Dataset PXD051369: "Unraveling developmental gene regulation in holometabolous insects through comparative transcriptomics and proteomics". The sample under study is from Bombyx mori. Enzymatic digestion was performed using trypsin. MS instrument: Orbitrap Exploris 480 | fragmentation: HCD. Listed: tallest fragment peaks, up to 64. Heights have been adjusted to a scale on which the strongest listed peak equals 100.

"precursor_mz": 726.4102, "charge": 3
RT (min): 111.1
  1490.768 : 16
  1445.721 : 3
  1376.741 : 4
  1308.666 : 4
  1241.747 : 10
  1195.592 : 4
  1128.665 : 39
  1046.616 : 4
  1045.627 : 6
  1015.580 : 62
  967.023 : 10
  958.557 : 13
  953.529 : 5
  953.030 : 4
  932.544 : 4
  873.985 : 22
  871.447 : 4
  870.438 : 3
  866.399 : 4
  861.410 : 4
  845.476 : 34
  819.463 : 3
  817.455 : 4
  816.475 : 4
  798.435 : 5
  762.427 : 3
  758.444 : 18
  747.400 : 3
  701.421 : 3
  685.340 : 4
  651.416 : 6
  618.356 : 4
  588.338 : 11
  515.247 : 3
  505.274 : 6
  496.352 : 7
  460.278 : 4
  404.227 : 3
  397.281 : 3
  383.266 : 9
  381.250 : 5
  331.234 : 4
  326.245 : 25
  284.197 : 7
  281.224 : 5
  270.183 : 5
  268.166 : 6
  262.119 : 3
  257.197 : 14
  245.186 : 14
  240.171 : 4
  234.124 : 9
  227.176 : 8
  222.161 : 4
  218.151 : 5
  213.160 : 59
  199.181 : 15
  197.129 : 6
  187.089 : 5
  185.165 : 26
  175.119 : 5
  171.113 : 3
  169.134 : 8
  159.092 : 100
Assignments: imm W 159.09, y2-H2O 227.18, b2-NH3 240.17, y2 245.19, b2 257.20, int. PVA 268.17, int. VAL 284.20, int. PVAL 381.25, int. VALL 397.28, b12++ 651.42, b16++ 816.48, b17++ 873.99, b18++ 967.02
Call: KKPVALLMHGLLGSADDWLL
Confidence: likely